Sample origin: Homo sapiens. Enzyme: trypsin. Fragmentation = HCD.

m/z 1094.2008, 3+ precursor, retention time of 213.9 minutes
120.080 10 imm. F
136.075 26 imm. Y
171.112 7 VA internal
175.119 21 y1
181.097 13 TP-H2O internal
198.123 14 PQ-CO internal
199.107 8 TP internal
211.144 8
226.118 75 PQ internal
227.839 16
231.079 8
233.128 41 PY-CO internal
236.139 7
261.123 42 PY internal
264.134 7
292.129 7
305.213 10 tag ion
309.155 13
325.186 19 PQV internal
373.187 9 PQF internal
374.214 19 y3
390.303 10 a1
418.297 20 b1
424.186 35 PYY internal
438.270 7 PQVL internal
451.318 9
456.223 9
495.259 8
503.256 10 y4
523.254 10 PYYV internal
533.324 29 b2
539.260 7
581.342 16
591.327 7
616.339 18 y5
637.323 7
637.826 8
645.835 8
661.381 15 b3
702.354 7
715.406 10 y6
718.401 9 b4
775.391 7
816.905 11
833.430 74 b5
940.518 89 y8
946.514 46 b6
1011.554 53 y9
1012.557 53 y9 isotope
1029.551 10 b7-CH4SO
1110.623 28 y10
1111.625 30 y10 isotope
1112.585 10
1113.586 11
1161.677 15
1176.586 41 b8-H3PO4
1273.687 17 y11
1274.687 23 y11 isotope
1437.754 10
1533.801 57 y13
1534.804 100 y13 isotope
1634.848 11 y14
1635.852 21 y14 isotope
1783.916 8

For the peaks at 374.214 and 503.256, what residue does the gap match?
The match is glutamate (E): gap 129.042, residue mass 129.043.

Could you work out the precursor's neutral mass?
The calculation (m/z − 1.00728) × 3 returns 3279.581 Da.

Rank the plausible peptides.
[TMTpro]-IDQGDLM[Oxidation]T[Phospho]PQFTPYYVAPQVLEAQR, probability 98%

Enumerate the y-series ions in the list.
y1, y3, y4, y5, y6, y8, y9, y10, y11, y13 and y14.